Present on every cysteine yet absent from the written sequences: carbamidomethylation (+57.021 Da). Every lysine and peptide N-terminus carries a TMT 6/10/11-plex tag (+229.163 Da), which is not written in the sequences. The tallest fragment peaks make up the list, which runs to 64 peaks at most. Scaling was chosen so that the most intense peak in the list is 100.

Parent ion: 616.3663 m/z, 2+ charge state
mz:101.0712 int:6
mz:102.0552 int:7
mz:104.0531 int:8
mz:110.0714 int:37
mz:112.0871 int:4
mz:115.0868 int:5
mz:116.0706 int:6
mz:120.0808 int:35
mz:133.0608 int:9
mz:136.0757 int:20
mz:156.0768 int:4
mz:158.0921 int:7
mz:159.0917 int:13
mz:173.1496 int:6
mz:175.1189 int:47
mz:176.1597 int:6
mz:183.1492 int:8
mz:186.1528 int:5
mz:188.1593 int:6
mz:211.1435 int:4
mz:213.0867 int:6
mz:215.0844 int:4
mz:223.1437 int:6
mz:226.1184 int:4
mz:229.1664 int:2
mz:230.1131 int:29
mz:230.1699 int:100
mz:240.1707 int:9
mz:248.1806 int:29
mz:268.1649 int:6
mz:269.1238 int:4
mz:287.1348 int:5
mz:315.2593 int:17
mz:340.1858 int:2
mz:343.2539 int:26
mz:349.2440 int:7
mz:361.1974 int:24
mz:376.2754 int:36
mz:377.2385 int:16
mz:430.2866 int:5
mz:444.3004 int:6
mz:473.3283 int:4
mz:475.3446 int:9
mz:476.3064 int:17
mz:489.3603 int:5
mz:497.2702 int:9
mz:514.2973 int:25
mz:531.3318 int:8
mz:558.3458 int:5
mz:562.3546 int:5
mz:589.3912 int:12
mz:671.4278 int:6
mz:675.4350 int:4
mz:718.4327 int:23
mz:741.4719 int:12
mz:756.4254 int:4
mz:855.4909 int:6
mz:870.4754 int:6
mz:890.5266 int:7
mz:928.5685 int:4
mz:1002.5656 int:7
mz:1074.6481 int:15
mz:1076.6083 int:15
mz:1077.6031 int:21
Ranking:
#1 FVIEPLER, probability 99%
Mods: only the fixed ones
Elemental formula: C55[13C]4H95N12[15N]O15
Calculated mass: 1230.7175 Da
Precursor mass error: +0.4 ppm
Intensity explained: 41%
Backbone bonds with an ion: 6 of 7
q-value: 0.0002
Measured neutral mass: 1230.718 Da
Order taken from the database: P5-L6
Interpreted peaks: y1 at 175.12, y4 at 514.30, y6 at 756.43, y7 at 855.49, b1 at 377.24, b2 at 476.31, b3 at 589.39, b4 at 718.43, b6 at 928.57, y1-NH3 at 158.09, y2-NH3 at 287.13, y4-NH3 at 497.27, a1 at 349.24, internal-IEP at 340.19, imm E at 102.06, imm R-NH3 at 112.09, imm F at 120.08, whole tag at 230.17

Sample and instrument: Digestion: trypsin. Run on Q Exactive, fragmented with HCD.